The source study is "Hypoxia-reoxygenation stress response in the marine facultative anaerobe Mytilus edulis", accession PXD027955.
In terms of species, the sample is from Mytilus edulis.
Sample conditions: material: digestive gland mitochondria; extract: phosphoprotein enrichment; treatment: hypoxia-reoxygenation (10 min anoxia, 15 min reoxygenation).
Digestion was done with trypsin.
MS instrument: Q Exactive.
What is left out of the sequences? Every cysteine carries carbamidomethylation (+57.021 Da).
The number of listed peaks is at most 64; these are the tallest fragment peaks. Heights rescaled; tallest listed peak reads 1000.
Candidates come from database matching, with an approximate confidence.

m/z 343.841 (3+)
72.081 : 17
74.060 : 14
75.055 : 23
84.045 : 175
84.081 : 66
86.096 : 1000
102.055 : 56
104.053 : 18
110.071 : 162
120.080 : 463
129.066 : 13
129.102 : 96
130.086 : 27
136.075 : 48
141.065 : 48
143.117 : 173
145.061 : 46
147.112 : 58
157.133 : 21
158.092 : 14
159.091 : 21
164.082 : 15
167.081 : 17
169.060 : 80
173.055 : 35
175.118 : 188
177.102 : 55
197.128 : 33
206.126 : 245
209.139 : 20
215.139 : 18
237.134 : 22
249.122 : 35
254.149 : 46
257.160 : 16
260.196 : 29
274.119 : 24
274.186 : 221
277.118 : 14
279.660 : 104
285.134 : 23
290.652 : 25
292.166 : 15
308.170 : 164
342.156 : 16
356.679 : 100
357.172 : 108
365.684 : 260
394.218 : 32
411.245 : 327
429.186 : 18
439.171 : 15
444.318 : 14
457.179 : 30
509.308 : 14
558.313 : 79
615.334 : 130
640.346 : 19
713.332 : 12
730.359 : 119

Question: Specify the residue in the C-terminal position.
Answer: R = arginine.

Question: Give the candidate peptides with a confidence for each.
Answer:
  EGIDGFHVR, 0.99

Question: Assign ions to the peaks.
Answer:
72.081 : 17 imm(V)
74.060 : 14 unassigned
75.055 : 23 unassigned
84.045 : 175 imm(E-H2O)
84.081 : 66 unassigned
86.096 : 1000 imm(L/I)
102.055 : 56 a1+
104.053 : 18 unassigned
110.071 : 162 imm(H)
120.080 : 463 imm(F)
129.066 : 13 unassigned
129.102 : 96 unassigned
130.086 : 27 unassigned
136.075 : 48 unassigned
141.065 : 48 unassigned
143.117 : 173 unassigned
145.061 : 46 internal DG-CO
147.112 : 58 unassigned
157.133 : 21 unassigned
158.092 : 14 y1-NH3+
159.091 : 21 unassigned
164.082 : 15 unassigned
167.081 : 17 unassigned
169.060 : 80 b2-H2O+
173.055 : 35 internal DG
175.118 : 188 y1+
177.102 : 55 unassigned
197.128 : 33 unassigned
206.126 : 245 y3++
209.139 : 20 internal HV-CO
215.139 : 18 unassigned
237.134 : 22 internal HV
249.122 : 35 unassigned
254.149 : 46 unassigned
257.160 : 16 y2-NH3+
260.196 : 29 unassigned
274.119 : 24 unassigned
274.186 : 221 y2+
277.118 : 14 unassigned
279.660 : 104 y4++
285.134 : 23 internal FH
290.652 : 25 unassigned
292.166 : 15 unassigned
308.170 : 164 y5++
342.156 : 16 internal GFH
356.679 : 100 y6-H2O++
357.172 : 108 y6-NH3++
365.684 : 260 y6++
394.218 : 32 y3-NH3+
411.245 : 327 y3+
429.186 : 18 unassigned
439.171 : 15 unassigned
444.318 : 14 unassigned
457.179 : 30 internal DGFH
509.308 : 14 unassigned
558.313 : 79 y4+
615.334 : 130 y5+
640.346 : 19 unassigned
713.332 : 12 y6-NH3+
730.359 : 119 y6+